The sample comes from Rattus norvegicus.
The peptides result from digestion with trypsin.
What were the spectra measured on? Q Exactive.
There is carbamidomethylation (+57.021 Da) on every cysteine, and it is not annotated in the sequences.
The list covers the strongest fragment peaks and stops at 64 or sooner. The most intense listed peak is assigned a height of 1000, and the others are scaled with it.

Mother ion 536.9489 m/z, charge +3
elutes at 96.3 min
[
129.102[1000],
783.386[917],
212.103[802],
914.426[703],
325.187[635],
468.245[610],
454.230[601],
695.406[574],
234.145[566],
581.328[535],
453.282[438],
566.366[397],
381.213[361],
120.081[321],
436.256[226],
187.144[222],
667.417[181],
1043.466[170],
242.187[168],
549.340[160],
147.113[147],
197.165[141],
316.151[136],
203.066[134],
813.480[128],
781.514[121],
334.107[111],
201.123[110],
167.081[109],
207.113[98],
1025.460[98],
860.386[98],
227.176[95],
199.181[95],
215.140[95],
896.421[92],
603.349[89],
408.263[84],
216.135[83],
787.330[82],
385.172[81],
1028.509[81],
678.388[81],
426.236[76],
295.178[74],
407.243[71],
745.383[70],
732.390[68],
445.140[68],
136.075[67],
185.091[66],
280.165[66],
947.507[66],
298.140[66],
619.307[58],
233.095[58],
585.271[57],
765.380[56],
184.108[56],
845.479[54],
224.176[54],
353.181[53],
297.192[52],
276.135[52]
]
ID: KIPNIEMSDLSFSK [confident, 99%]
Mods: none; Chemical formula: C71H117N17O23S; Theoretical neutral mass: 1607.8229 Da; Precursor mass error: +1.2 ppm; Explained intensity: 81%; Bond coverage: 10 of 13; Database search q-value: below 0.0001; Source protein: Beta-2-microglobulin (B2m, P07151); Location: 65-78; Protein's organism: Rattus norvegicus; Neutral mass: 1607.825 Da
Identified fragments: 120.081 = imm(F) | 129.102 = y1-H2O | 147.113 = y1 | 184.108 = int PN-CO | 201.123 = int LS | 203.066 = int SD | 212.103 = int PN | 216.135 = y2-H2O | 224.176 = b2-H2O | 234.145 = y2 | 242.187 = b2 | 298.140 = int SDL-H2O | 316.151 = int SDL | 325.187 = int IPN | 334.107 = int MSD | 381.213 = y3 | 436.256 = b4-NH3 | 453.282 = b4 | 454.230 = int PNIE | 468.245 = y4 | 549.340 = b5-NH3 | 566.366 = b5 | 581.328 = y5 | 585.271 = int PNIEM | 667.417 = a6 | 678.388 = b6-NH3 | 695.406 = b6 | 765.380 = y7-H2O | 783.386 = y7 | 896.421 = y8-H2O | 914.426 = y8 | 1025.460 = y9-H2O | 1028.509 = b9 | 1043.466 = y9